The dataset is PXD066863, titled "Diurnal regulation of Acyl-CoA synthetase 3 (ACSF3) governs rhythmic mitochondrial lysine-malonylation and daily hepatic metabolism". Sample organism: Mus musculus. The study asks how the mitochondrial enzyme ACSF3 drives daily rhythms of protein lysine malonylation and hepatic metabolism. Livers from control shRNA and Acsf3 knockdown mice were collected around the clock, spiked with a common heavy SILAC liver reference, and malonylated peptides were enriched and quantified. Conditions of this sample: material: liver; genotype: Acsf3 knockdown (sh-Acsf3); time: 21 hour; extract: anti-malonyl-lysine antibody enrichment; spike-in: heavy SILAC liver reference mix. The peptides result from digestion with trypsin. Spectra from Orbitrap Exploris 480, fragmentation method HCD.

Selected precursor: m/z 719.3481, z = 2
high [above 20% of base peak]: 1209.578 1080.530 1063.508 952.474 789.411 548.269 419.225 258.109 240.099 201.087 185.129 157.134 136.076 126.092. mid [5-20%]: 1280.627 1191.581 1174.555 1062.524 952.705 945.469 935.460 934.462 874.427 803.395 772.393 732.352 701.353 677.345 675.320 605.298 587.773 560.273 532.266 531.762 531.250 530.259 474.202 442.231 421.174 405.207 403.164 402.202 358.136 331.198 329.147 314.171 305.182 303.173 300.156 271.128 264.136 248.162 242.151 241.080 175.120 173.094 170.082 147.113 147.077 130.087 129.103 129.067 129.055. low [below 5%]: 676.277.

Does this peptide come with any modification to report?
Affirmative: malonylation on K7.

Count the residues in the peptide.
12 residues in total.

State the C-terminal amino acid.
K, lysine.

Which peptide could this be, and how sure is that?
LAEQYAK[Malonyl]ENGTK (0.99)

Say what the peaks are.
- y1-H2O, 129.103
- y1-NH3, 130.087
- imm(Y), 136.076
- y1, 147.113
- a2, 157.134
- b2, 185.129
- y2, 248.162
- y3, 305.182
- b3, 314.171
- internal AEQ, 329.147
- y4-NH3, 402.202
- internal EQY-H2O, 403.164
- y4, 419.225
- internal EQY, 421.174
- b4, 442.231
- y5-H2O, 530.259
- y5, 548.269
- b5, 605.298

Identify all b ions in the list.
b2, b3, b4 and b5.

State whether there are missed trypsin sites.
No, none.

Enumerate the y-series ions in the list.
y1, y2, y3, y4 and y5.

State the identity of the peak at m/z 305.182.
mz=305.182; ion=y3; description=the last 3 residues (GTK), charge 1+